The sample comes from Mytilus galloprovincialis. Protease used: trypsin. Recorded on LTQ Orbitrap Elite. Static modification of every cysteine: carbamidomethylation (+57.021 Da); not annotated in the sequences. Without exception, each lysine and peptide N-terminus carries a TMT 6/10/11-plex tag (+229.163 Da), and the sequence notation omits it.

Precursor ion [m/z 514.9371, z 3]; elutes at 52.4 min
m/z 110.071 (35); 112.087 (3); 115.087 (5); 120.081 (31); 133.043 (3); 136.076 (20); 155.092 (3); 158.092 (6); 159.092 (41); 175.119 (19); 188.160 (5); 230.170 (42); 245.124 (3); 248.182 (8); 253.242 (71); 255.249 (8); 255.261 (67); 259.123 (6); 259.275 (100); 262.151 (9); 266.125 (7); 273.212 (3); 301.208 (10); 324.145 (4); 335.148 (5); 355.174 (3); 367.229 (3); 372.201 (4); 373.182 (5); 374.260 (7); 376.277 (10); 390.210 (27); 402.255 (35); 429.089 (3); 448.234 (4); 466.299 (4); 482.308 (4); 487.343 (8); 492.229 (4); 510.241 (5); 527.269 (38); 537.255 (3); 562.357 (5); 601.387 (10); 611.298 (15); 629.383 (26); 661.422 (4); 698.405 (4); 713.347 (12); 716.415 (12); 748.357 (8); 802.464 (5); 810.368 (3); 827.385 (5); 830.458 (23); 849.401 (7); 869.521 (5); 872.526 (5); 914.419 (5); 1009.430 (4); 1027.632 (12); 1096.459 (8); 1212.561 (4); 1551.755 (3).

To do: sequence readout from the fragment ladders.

Charge 3+ and m/z 514.9371 put the neutral mass of the precursor at 1541.789 Da.

y series (read from the C-terminus; start 19.018, water plus a proton):
y1 175.119: +156.101 = R
y2 262.151: +87.032 = S
y3 390.210: +128.059 = Q
y4 527.269: +137.059 = H
y5 713.347: +186.078 = W
y6 827.385: +114.038 = N
y7 914.419: +87.034 = S
MH+ exceeds the last y ion by 628.38, corresponding to an open gap

Series: b; read from: N-terminus; start: a proton (1.007):
b1 301.208: +300.201 = A with the terminal +229.16
b2 402.255: +101.047 = T
b4 629.383: +227.128 = a gap consistent with A + R, or L/I + N, or Q + V
b5 716.415: +87.032 = S
b6 830.458: +114.043 = N

Combined: AT[227.128 Da]SNWHQSR. These steps give only the mass of each gap.

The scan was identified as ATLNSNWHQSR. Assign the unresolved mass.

LN weighs 227.127, for the gap of 227.128.
The whole peptide comes to 1541.790 Da, against 1541.789 measured.

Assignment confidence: 99%
What each peak is: 175.12 = y1, 262.15 = y2, 390.21 = y3, 527.27 = y4, 713.35 = y5, 827.39 = y6, 914.42 = y7, 301.21 = b1, 402.26 = b2, 629.38 = b4, 716.42 = b5, 830.46 = b6, 158.09 = y1-NH3, 245.12 = y2-NH3, 372.20 = y3-H2O, 373.18 = y3-NH3, 510.24 = y4-NH3, 810.37 = y6-NH3, 698.41 = b5-H2O, 273.21 = a1, 374.26 = a2, 487.34 = a3, 601.39 = a4, 802.46 = a6, 110.07 = imm(H), 112.09 = imm(R-NH3), 159.09 = imm(W), 230.17 = intact tag